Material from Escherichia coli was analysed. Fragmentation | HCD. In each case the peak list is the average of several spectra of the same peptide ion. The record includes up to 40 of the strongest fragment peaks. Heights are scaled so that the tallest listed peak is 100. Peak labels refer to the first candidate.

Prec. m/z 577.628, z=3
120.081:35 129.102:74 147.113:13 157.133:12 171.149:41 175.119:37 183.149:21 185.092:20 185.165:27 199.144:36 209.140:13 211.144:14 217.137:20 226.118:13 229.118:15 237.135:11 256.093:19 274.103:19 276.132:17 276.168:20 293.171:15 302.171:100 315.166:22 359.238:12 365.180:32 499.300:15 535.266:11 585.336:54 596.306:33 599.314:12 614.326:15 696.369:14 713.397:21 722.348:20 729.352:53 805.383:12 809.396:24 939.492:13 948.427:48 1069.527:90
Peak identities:
ion	m/z
F immonium	120.081
y1	175.119
b2	229.118
internal-N[+0.9840]SA-H2O	256.093
internal-N[+0.9840]SA	274.103
y5^2	293.171
y3	359.238
y10^2	535.266
y5	585.336
y11^2	599.314
y6-NH3	696.369
y6	713.397
b14^2	722.348
y15^2	809.396
y10	1069.527
Assignment: LN[+0.9840]SAFKPSGDQPEAIR - 99%
Modified residues: deamidation on N2 | Chemical formula: C75H119N21O26 | Calculated mass: 1729.8635 Da | Source protein: UvrABC system protein B (uvrB, P0A8F8) | Residues: 7-22 | Taxon: Escherichia coli | Residues the ladder does not order: S3-F5, P7-D10, P12-E13